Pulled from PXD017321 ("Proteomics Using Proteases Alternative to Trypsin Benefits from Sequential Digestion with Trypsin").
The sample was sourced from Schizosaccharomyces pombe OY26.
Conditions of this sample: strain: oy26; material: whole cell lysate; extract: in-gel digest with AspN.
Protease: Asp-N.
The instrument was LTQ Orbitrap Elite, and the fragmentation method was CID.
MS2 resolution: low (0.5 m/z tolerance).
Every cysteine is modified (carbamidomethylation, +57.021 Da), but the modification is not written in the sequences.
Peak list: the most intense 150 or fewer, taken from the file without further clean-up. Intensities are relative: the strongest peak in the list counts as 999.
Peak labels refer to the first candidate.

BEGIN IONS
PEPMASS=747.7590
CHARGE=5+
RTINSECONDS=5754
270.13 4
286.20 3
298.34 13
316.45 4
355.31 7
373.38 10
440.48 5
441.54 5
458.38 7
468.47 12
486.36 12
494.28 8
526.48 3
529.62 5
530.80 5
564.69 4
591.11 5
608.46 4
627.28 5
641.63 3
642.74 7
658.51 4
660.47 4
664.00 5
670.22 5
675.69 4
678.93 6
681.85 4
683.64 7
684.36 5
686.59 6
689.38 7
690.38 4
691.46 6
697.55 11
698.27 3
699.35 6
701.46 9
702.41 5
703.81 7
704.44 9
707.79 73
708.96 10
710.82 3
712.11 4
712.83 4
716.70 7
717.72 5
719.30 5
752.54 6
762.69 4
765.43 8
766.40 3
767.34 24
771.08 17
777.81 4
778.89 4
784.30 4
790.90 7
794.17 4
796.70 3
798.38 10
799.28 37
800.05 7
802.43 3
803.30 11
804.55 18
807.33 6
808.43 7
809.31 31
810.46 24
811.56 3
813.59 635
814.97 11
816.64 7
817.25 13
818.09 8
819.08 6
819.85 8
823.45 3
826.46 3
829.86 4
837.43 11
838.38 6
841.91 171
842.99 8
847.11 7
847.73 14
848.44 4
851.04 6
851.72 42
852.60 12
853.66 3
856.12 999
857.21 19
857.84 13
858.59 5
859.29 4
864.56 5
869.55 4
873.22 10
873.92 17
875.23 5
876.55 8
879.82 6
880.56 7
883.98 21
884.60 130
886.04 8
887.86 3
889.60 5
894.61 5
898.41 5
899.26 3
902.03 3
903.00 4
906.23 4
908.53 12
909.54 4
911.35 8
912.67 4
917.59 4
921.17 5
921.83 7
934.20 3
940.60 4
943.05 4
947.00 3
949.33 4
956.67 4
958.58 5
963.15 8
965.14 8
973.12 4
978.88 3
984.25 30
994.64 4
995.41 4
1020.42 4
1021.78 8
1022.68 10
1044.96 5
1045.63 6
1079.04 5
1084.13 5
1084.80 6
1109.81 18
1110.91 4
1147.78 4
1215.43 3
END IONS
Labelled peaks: -
Proposed peptide: DSIGLGEDGPTHQPIETFAHFRAMPNINCWRPA
Chance of being right: 0.90
Mods: only the fixed ones; Formula: C164H244N48O49S2; Explained intensity: 0%; Cleavages seen: 0 of 32; Protein match: Probable transketolase (SPBC2G5.05, Q9URM2); Location: 473-505; Taxon: Schizosaccharomyces pombe